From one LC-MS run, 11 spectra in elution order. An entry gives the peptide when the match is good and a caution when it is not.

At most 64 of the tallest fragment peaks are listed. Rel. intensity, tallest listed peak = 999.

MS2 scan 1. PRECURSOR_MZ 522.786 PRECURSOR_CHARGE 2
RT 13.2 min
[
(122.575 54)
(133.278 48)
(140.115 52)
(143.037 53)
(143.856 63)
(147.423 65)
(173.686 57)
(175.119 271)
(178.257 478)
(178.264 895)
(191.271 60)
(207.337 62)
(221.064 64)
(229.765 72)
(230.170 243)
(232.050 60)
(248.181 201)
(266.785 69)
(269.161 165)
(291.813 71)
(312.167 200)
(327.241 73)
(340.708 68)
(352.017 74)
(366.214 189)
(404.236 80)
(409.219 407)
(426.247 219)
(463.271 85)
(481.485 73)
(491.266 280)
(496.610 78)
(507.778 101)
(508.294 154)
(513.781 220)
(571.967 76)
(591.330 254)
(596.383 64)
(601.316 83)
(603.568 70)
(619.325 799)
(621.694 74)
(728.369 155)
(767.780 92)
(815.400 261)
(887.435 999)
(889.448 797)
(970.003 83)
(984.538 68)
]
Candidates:
1) (tmt)-SSSQPPGR - likely, 75%
Measured neutral mass: 1043.557 Da
Peak labels: 175.119 is y1; 426.247 is y4; 728.369 is y7; 404.236 is b2; 491.266 is b3; 619.325 is b4; 312.167 is y3-NH3; 409.219 is y4-NH3; 601.316 is b4-H2O; 463.271 is a3; 591.330 is a4; 513.781 is parent-H2O^2+; 230.170 is tag ion

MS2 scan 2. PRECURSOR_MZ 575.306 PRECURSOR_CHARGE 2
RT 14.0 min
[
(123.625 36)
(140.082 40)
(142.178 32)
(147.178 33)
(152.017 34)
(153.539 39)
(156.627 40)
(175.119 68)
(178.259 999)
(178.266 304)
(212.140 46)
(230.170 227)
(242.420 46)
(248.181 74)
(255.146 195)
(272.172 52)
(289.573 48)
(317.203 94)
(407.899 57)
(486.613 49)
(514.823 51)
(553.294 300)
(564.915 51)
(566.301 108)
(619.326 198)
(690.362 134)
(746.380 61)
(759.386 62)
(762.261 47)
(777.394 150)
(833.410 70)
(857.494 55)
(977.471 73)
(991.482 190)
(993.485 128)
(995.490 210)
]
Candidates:
1) (tmt)-SSSGAASTPR - probable, 95%
Bond coverage: 7 of 9 | Measured neutral mass: 1148.597 Da | Stretches of unproven order: S3-A5
Peak labels: 175.119 is y1; 272.172 is y2; 746.380 is y8; 833.410 is y9; 317.203 is b1; 619.326 is b5; 690.362 is b6; 777.394 is b7; 255.146 is y2-NH3; 759.386 is b7-H2O; 566.301 is parent-H2O^2+; 230.170 is tag ion

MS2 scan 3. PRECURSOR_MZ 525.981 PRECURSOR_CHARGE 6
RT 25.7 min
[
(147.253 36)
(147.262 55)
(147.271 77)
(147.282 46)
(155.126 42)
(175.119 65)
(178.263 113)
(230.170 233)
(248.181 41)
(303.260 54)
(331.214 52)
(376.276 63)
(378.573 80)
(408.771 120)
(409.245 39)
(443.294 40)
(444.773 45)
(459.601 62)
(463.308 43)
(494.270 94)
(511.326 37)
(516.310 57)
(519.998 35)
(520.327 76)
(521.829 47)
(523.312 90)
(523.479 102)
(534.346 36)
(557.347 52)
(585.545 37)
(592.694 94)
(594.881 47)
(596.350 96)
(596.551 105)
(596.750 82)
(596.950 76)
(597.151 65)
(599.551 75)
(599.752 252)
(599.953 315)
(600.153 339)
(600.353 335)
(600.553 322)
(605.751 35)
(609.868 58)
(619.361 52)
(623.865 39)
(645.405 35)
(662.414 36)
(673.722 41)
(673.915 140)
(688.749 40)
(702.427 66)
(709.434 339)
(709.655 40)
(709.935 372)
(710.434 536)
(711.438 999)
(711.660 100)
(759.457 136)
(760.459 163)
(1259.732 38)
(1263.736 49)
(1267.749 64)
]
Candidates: unassigned
Measured neutral mass: 3149.842 Da

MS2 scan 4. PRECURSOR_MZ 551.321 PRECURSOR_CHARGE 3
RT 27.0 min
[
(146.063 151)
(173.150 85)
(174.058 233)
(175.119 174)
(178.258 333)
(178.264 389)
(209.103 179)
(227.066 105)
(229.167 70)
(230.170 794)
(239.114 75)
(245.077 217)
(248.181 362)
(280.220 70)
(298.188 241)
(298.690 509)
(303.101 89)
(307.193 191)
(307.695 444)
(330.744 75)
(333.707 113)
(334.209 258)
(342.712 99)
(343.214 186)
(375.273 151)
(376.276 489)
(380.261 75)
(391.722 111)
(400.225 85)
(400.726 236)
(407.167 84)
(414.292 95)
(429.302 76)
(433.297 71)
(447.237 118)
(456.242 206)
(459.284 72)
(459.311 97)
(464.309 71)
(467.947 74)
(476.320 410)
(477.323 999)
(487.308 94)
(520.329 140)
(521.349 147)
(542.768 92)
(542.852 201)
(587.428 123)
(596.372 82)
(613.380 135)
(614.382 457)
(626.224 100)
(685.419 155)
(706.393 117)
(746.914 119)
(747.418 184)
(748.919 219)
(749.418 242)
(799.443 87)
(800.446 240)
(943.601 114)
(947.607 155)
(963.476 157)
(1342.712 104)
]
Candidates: no reliable match
Measured neutral mass: 1650.941 Da

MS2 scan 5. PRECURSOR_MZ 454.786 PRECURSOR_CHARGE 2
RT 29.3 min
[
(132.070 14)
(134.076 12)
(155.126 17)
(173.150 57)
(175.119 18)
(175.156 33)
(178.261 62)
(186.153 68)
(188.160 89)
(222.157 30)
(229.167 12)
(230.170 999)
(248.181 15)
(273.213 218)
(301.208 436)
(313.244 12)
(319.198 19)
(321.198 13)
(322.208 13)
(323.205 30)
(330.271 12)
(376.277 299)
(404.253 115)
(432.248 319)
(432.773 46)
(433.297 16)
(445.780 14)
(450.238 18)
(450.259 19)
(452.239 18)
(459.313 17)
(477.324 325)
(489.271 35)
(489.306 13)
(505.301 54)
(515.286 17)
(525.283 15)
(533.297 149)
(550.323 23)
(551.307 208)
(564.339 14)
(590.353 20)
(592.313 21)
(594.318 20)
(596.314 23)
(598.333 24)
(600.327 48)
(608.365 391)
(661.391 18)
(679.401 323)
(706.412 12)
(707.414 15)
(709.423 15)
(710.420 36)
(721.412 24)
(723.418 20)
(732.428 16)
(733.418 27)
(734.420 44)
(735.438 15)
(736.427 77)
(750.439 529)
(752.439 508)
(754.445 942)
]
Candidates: no confident match
Measured neutral mass: 907.557 Da

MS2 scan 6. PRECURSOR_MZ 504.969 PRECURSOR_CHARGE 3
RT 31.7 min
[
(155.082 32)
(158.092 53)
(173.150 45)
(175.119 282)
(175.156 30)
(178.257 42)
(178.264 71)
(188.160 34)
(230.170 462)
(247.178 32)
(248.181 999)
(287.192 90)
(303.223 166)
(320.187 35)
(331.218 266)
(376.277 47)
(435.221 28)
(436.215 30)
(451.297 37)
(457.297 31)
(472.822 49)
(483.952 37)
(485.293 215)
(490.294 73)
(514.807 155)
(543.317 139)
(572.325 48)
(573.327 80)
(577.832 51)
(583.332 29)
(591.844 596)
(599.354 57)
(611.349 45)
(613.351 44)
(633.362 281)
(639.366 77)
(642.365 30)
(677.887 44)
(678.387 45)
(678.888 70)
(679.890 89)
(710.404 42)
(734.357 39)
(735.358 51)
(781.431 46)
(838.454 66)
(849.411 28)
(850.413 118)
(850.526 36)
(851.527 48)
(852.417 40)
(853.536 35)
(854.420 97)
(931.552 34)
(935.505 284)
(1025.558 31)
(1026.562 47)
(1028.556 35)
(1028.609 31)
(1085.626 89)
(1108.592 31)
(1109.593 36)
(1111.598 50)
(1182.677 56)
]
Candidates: unassigned
Measured neutral mass: 1511.885 Da

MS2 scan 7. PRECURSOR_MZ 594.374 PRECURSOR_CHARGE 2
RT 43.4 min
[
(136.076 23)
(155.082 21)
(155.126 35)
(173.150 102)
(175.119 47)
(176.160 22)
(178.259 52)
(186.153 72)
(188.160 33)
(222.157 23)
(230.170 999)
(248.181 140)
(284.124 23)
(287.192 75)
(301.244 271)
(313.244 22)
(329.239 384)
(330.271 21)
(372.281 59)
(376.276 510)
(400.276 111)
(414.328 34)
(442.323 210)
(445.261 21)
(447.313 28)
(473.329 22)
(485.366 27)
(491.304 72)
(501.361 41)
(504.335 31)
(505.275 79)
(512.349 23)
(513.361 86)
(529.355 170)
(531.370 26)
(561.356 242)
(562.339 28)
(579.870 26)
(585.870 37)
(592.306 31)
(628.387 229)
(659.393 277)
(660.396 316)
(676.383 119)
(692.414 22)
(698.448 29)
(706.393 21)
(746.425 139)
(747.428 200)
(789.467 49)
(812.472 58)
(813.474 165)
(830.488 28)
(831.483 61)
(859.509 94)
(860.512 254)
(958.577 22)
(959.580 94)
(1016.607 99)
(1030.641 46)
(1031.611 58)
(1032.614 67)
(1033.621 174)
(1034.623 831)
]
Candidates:
1) (tmt)-VLGESPK(tmt) - possible, 40%
Measured neutral mass: 1186.733 Da
Peak labels: 376.276 is y1; 473.329 is y2; 746.425 is y5; 859.509 is y6; 329.239 is b1; 442.323 is b2; 628.387 is b4; 812.472 is b6; 301.244 is a1; 414.328 is a2; 230.170 is tag ion

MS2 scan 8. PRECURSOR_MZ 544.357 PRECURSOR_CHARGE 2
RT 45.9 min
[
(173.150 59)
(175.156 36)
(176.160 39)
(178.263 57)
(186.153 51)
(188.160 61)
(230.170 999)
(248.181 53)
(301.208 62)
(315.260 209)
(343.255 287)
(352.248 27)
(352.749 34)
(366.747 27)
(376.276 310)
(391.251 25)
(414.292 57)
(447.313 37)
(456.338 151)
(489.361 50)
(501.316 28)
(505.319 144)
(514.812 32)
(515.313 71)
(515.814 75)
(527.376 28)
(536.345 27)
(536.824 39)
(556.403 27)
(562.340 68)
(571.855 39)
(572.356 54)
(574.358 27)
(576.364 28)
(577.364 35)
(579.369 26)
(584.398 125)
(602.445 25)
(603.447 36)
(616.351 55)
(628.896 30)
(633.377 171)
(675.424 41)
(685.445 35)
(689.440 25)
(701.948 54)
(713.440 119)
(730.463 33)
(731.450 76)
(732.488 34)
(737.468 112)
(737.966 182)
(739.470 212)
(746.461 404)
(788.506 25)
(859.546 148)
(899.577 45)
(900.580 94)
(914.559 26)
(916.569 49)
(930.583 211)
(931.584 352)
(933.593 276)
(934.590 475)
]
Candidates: no reliable match
Measured neutral mass: 1086.699 Da

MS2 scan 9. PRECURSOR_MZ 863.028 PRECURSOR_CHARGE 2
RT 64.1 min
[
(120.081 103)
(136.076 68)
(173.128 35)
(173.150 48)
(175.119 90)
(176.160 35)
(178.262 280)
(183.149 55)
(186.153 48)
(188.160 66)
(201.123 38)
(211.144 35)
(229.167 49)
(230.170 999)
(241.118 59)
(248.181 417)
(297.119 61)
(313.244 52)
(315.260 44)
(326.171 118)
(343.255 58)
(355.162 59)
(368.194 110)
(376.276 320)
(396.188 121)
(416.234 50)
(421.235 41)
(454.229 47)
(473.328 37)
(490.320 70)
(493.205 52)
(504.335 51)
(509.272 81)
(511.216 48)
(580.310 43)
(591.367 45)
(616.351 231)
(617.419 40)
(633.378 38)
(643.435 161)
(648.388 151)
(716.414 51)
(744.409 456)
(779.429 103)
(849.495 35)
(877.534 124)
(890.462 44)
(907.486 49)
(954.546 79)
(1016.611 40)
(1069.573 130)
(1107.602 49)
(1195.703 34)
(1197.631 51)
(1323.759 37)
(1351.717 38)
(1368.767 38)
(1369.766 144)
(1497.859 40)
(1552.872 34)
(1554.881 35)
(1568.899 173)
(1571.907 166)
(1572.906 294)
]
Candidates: no confident match
Measured neutral mass: 1724.041 Da

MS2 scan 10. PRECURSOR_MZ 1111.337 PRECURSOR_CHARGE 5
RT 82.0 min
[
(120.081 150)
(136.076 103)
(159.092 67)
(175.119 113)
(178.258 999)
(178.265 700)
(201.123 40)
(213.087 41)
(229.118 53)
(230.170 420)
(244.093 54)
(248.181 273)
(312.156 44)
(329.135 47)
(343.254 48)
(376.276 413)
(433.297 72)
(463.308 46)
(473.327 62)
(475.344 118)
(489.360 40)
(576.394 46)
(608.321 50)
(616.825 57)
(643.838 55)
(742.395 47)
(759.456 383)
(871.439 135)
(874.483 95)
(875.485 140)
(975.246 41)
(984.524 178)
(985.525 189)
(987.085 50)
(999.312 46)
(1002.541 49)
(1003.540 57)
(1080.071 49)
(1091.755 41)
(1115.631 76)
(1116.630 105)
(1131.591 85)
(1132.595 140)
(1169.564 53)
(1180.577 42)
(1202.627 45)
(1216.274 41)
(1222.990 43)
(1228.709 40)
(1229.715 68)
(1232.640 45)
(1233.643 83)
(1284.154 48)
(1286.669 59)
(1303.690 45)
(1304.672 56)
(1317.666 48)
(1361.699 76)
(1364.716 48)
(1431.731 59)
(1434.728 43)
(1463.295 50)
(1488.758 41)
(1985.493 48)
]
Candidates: no confident match
Measured neutral mass: 5551.649 Da
Seems to contain ions of: (tmt)-TTYFEIFTAGAGTGEVEVIIQDPTGQK(tmt)/3 at m/z 1110.92, with 376.276 is y1; 742.395 is b4; 759.456 is y5; 871.439 is b5; 874.483 is y6; 984.524 is b6; 1002.541 is y7; 1115.631 is y8; 1131.591 is b7; 1228.709 is y9; 1232.640 is b8; 1431.731 is b11; 1488.758 is b12

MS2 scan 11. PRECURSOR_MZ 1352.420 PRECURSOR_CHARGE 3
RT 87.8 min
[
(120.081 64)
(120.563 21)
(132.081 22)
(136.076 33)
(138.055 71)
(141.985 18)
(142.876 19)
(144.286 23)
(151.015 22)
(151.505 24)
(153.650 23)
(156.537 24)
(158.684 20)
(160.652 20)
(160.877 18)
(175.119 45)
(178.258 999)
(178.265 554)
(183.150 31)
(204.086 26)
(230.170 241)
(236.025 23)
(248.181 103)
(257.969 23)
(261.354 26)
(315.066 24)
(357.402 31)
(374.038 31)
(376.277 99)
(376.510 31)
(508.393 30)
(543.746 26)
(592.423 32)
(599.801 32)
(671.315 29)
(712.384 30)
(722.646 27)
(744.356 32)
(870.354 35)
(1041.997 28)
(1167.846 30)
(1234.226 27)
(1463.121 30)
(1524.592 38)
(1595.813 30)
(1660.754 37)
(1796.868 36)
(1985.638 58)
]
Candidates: no peptide assigned
Measured neutral mass: 4054.238 Da

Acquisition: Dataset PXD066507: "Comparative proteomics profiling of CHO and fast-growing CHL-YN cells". The specimen is from Cricetulus griseus. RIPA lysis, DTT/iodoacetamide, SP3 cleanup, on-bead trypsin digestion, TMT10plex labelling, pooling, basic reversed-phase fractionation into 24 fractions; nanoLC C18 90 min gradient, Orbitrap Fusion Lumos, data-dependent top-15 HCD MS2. Peptides were generated by digestion with trypsin. Run on Orbitrap Fusion Lumos, fragmented with HCD.